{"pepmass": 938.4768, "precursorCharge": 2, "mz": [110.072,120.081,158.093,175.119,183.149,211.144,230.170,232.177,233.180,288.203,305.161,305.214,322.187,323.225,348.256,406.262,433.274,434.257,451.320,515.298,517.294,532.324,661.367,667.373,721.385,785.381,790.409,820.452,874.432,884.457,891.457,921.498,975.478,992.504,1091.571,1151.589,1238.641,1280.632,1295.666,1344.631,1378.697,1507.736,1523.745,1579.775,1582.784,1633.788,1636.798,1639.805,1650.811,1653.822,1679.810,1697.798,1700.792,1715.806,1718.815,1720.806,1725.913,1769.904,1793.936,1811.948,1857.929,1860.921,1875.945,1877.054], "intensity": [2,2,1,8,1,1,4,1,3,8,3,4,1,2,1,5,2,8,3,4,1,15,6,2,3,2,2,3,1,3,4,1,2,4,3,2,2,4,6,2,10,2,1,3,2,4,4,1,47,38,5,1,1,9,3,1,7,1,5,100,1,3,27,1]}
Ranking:
1. [+304.2071]-EM[+15.9949]GFVTTEEPIFR, probability 0.99
Modifications: a TMTpro tag on the N-terminus and oxidation on M2
Elemental formula: C78[13C]7H131N17[15N]2O26S
Calculated monoisotopic mass: 1874.9409 Da
Share of listed intensity explained: 34%
Backbone bonds with an ion: 11 of 12
Taxon: Python bivittatus
Identified fragments:
120.081,imm F
158.093,y1-NH3
175.119,y1
305.161,y2-NH3
305.214,intact tag
322.187,y2
406.262,a1
434.257,b1
515.298,y4-NH3
517.294,b2-CH4SO
532.324,y4
661.367,y5
721.385,b4-CH4SO
785.381,b4
790.409,y6
820.452,b5-CH4SO
874.432,y7-NH3
884.457,b5
891.457,y7
921.498,b6-CH4SO
975.478,y8-NH3
992.504,y8
1091.571,y9
1151.589,b8-CH4SO
1238.641,y10
1280.632,b9-CH4SO
1295.666,y11
1344.631,b9
1378.697,y12-CH4SO
1875.945,precursor

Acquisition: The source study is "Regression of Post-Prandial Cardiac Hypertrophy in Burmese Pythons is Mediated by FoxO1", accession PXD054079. Derived from Python bivittatus. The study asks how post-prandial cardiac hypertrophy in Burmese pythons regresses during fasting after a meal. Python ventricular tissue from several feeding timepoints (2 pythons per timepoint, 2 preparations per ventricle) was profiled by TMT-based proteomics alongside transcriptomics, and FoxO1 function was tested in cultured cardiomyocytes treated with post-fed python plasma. Experimental condition: material: heart ventricle tissue; mixed: pooled feeding timepoints (TMT multiplex). Digested with trypsin. Instrument | Q Exactive HF-X. Where isotope peaks gave a fragment's charge, it was converted to its singly charged m/z.